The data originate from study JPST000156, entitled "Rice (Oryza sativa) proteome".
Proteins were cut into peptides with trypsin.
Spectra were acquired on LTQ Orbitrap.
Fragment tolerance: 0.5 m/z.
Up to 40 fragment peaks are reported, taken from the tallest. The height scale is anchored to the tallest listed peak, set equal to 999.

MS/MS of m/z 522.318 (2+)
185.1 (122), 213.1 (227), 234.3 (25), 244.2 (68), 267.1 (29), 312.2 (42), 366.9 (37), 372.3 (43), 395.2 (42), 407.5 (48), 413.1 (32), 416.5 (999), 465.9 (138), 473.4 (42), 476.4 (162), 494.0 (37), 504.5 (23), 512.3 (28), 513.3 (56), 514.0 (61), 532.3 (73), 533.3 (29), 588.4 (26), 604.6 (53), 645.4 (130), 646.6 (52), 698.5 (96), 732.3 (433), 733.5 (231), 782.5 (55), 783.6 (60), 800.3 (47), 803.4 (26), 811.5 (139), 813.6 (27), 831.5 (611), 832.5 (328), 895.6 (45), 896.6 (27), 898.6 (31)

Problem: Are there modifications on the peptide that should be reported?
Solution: Yes - carbamidomethylation on C6.

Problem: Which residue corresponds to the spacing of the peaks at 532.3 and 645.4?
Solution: A gap of 113.1 fits leucine or isoleucine (L/I), residue mass 113.1.

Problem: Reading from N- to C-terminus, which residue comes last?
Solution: K = lysine.

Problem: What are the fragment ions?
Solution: 244.2 -> y(2), 372.3 -> y(3), 532.3 -> y(4), 645.4 -> y(5), 732.3 -> y(6), 831.5 -> y(7), 416.5 -> y(7)²⁺, 465.9 -> y(8)²⁺, 213.1 -> b(2), 312.2 -> b(3), 512.3 -> b(5), 800.3 -> b(7), 782.5 -> b(7)-H2O, 185.1 -> a(2), 533.3 -> y(4) M+1, 646.6 -> y(5) M+1, 733.5 -> y(6) M+1, 832.5 -> y(7) M+1

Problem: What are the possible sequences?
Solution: LVVSLC(cam)KPK
Estimated probability: 0.99
Runners-up: -

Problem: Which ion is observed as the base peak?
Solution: The peak at m/z 416.5 comes from y(7)²⁺, that is, the last 7 residues (VSLCKPK), charge 2+.

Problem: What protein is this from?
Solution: ERBB-3 BINDING PROTEIN 1 (Os05g0350500, Q5W6H1), residues 37 to 45 (other genes whose proteins hold it: 1).

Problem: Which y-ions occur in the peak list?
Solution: y2, y3, y4, y5, y6, y7 and y8.

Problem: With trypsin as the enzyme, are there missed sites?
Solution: Missed sites: 0.